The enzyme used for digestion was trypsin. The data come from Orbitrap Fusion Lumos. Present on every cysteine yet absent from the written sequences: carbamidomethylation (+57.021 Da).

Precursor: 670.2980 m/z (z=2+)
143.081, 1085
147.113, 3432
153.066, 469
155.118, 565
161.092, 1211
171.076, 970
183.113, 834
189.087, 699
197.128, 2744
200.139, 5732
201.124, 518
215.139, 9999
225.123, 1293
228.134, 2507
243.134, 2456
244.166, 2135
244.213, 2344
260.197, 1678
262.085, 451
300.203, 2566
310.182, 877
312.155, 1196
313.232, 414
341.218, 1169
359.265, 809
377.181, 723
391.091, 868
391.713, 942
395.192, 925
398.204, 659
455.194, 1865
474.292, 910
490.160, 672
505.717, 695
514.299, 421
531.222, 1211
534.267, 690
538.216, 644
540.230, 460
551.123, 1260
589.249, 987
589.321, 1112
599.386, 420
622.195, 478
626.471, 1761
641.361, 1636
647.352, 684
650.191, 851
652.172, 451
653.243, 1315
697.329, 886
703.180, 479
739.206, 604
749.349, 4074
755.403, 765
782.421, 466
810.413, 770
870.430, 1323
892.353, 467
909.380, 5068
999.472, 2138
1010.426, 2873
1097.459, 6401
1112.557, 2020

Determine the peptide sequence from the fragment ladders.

The 2+ precursor ion, m/z 670.2980, has neutral mass 1338.581 Da.

From the C-terminus, the y series, with water plus one proton (19.018) as its origin:
y1 147.113: +128.095 = K
y2 260.197: +113.084 = L/I
y3 359.265: +99.068 = V
y4 474.292: +115.027 = D
y5 589.321: +115.029 = D
y6 749.349: +160.028 = C(+57.02)
y7 909.380: +160.031 = C(+57.02)
y8 1010.426: +101.046 = T
y9 1097.459: +87.033 = S
Remaining mass between the last y ion and MH+: 242.13 = possibly E + L/I, or K + N

What the steps support is {242.13}STCCDDVLK; they leave the rest open. I and L are not distinguished.

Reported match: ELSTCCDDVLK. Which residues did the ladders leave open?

242.13 = EL (calculated 242.127)
Peptide mass: 1338.580 Da (calculated).

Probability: 0.99
Peak assignments:
y1: 147.11
int(ST-CO): 161.09
int(ST-H2O): 171.08
int(LS-H2O): 183.11
int(ST): 189.09
int(LS): 201.12
a2: 215.14
b2-H2O: 225.12
b2: 243.13
y2: 260.20
int(TC): 262.09
b3-H2O: 312.16
y3: 359.27
int(CDD): 391.09
y7²⁺: 455.19
y4: 474.29
int(CDDV): 490.16
y8²⁺: 505.72
y9-H2O²⁺: 540.23
int(CCDD): 551.12
y5: 589.32
y6: 749.35
y7-NH3: 892.35
y7: 909.38
y8: 1010.43
y9: 1097.46
Probable co-eluting peptide: NLLEDNPTAQPK/2 at m/z 670.35, with b2 228.13, y2 244.17, b3 341.22, y6 641.36, y7 755.40, y8 870.43, y9 999.47, y10 1112.56